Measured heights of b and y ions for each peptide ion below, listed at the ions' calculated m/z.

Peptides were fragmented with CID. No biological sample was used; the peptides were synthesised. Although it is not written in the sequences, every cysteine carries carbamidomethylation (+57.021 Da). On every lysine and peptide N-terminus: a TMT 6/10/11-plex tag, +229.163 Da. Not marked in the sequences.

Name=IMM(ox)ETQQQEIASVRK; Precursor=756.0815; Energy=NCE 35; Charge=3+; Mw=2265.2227
m/e  rel. int. (%)  Annotation
343.254  50  b1
376.276  50  y1
451.803  100  y6^2+
962.495  100  y14^2+

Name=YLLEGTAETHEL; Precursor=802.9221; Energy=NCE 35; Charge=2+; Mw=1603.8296
m/e  rel. int. (%)  Annotation
350.169  1  y6^2+
393.234  5  b1
398.203  11  y3
499.251  10  y4
506.318  7  b2
619.402  9  b3
628.294  4  y5
672.854  57  b10^2+
699.331  3  y6
737.375  100  b11^2+
748.444  17  b4
805.466  1  b5
857.400  8  y8
906.513  11  b6
977.551  10  b7
986.443  3  y9
1099.527  3  y10
1106.593  37  b8
1207.641  35  b9
1212.611  3  y11
1344.700  1  b10

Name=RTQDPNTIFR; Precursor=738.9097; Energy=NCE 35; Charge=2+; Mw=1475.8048
m/e  rel. int. (%)  Annotation
386.271  2  b1
578.320  1  b8^2+
615.378  2  b3
651.854  3  b9^2+
747.415  100  y6
1091.548  3  y9
1302.700  3  b9

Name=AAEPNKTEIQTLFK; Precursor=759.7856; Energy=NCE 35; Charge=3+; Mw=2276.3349
m/e  rel. int. (%)  Annotation
301.207  14  b1
372.244  14  b2
376.276  35  y1
433.271  2  y5^2+
489.813  35  y6^2+
501.287  62  b3
523.344  48  y2
535.324  15  b6^2+
585.848  18  b7^2+
604.858  3  y8^2+
636.428  34  y3
650.369  100  b8^2+
706.911  45  b9^2+
712.383  5  b5
737.476  55  y4
770.940  28  b10^2+
783.487  5  y9^2+
821.464  29  b11^2+
840.508  3  y10^2+
865.534  26  y5
878.006  45  b12^2+
889.035  82  y11^2+
951.540  14  b13^2+
953.556  12  y12^2+
978.619  31  y6
989.075  40  y13^2+
1107.661  9  y7
1208.709  11  y8
1299.731  2  b8
1412.815  3  b9

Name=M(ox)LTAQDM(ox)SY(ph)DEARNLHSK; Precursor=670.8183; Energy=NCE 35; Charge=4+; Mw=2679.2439
m/e  rel. int. (%)  Annotation
300.687  16  y3^2+
328.536  3  y6^3+
352.215  4  y7^3+
357.229  4  y4^2+
376.276  17  y1
377.206  10  b1
414.250  5  y5^2+
433.572  4  y9^3+
463.308  67  y2
490.290  10  b2
492.301  10  y6^2+
514.582  5  y10^3+
527.820  23  y7^2+
543.593  30  y11^3+
591.337  27  b3
592.604  100  y12^3+
600.367  35  y3
630.947  60  y13^3+
649.854  51  y9^2+
662.374  94  b4
673.633  2  y14^3+
697.312  8  y15^3+
713.451  7  y4
730.994  26  y16^3+
739.988  20  b16^3+
768.689  10  y17^3+
771.369  32  y10^2+
790.433  33  b5
814.885  76  y11^2+
827.494  3  y5
888.403  24  y12^2+
905.460  33  b6
927.386  16  b13^2+
945.916  22  y13^2+
984.408  23  b14^2+
1009.946  8  y14^2+
1040.950  36  b15^2+
1045.464  1  y15^2+
1052.495  6  b7
1054.632  3  y7
1139.527  1  b8
1183.674  1  y8

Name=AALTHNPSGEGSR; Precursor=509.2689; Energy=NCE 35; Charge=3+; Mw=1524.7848
m/e  rel. int. (%)  Annotation
175.119  2  y1
319.172  6  y3
345.164  9  y7^2+
362.221  45  b5^2+
372.244  4  b2
402.186  4  y8^2+
419.243  100  b6^2+
448.215  3  y4
467.769  5  b7^2+
470.715  7  y9^2+
485.328  11  b3
505.237  1  y5
521.239  1  y10^2+
539.796  1  b9^2+
577.781  2  y11^2+
586.376  21  b4
592.269  6  y6
604.317  5  b10^2+
632.828  2  b11^2+
676.344  3  b12^2+
689.321  88  y7
723.435  8  b5
803.364  16  y8
837.478  3  b6

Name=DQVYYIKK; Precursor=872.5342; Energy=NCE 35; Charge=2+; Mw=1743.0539
m/e  rel. int. (%)  Annotation
345.197  30  b1
376.276  23  y1
473.256  25  b2
505.344  2  y4^2+
572.324  25  b3
586.876  20  y5^2+
636.410  5  y6^2+
684.900  24  b7^2+
700.439  100  y7^2+
733.534  36  y2
735.387  20  b4
846.618  20  y3
898.451  12  b5
1009.681  34  y4
1011.535  27  b6
1172.744  45  y5
1271.813  18  y6
1368.793  25  b7
1399.871  42  y7

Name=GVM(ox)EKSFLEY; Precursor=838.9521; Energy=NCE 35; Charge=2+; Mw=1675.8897
m/e  rel. int. (%)  Annotation
287.192  2  b1
386.260  5  b2
510.302  4  b5^2+
533.295  2  b3
553.818  5  b6^2+
627.352  22  b7^2+
658.308  2  y5
662.338  6  b4
683.894  25  b8^2+
748.415  100  b9^2+
1015.566  8  y6
1144.609  3  y7
1253.696  1  b7
1291.644  2  y8
1366.781  1  b8

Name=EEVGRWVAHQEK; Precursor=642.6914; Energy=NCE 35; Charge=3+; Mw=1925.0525
m/e  rel. int. (%)  Annotation
359.213  26  b1
376.276  47  y1
385.722  19  y4^2+
400.727  30  b5^2+
421.240  9  y5^2+
470.774  7  y6^2+
488.255  44  b2
493.766  14  b6^2+
505.318  56  y2
543.301  23  b7^2+
563.814  16  y7^2+
578.819  30  b8^2+
587.324  19  b3
644.345  2  b4
647.349  19  b9^2+
670.375  23  y9^2+
711.378  26  b10^2+
719.909  88  y10^2+
770.436  47  y4
775.899  49  b11^2+
784.431  100  y11^2+
800.446  9  b5
841.473  42  y5
940.541  12  y6
1085.594  9  b7
1126.621  16  y7
1156.631  14  b8
1293.690  7  b9

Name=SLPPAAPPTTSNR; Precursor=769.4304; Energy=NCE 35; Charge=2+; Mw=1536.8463
m/e  rel. int. (%)  Annotation
289.162  7  y2
317.202  31  b1
338.175  1  y6^2+
376.194  1  y3
386.701  2  y7^2+
430.286  57  b2
506.265  2  y10^2+
527.339  3  b3
554.791  27  y11^2+
578.289  1  y5
675.342  3  y6
695.429  15  b5
772.395  4  y7
843.432  7  y8
914.469  4  y9
1011.522  17  y10
1108.575  100  y11
1221.659  7  y12
1363.742  2  b12